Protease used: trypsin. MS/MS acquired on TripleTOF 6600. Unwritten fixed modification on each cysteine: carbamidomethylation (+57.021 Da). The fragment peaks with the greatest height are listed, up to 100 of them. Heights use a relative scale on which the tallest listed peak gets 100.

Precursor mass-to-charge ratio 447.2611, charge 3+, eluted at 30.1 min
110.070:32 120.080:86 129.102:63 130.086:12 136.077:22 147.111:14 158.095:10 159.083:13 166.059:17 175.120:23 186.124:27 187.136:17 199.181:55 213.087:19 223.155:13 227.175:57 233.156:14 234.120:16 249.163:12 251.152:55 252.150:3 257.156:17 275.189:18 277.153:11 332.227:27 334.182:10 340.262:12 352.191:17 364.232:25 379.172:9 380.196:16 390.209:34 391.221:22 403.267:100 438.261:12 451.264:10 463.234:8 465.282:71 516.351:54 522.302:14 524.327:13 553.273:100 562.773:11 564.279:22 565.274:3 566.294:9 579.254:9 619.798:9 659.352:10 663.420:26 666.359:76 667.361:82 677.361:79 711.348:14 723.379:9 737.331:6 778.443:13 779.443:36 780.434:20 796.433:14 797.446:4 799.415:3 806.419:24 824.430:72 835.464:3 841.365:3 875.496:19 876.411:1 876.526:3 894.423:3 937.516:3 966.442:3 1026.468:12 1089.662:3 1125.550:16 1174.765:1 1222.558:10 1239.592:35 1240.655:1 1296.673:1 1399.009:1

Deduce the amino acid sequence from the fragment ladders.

The uncharged mass of the precursor at m/z 447.2611 (3+) is 1338.761 Da.

Stepping through the y ions from the C-terminus, beginning from water plus a proton (19.018):
y1 147.111: +128.093 = K
y3 332.227: +185.116 = maybe G + K; order not shown
y4 403.267: +71.040 = A
y5 516.351: +113.084 = L/I
y6 663.420: +147.069 = F
y7 778.443: +115.023 = D
y8 875.496: +97.053 = P
What remains between the final y ion and the whole peptide (MH+)? 464.27 = a gap, not read here

b ladder, starting at 1.007 for a proton, read from the N-terminus:
b2 251.152: +250.145 = maybe H + L/I; order not shown
b3 364.232: +113.080 = L/I
b4 465.282: +101.050 = T
b6 677.361: +212.079 = maybe D + P; order not shown
b7 824.430: +147.069 = F
b8 937.516: +113.086 = L/I

These singly charged ions give only part of the sequence: [gap 250.145]LTPDFLA[gap 185.116]K. Any L could be I.

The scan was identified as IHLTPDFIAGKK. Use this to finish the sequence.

250.145 = IH (calculated 250.143)
185.116 = GK (calculated 185.116)
Calculated mass 1338.766 Da; observed 1338.761 Da.

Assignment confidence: confident, 99%
Peak identities:
110.070	imm. H
120.080	imm. F
129.102	y1-18
130.086	y1-17
147.111	y1
186.124	internal GK
213.087	internal PD
223.155	a2
251.152	b2
332.227	y3
364.232	b3
403.267	y4
438.261	y8^2
465.282	b4
516.351	y5
659.352	b6-18
663.420	y6
677.361	b6
778.443	y7
796.433	a7
806.419	b7-18
824.430	b7
875.496	y8
937.516	b8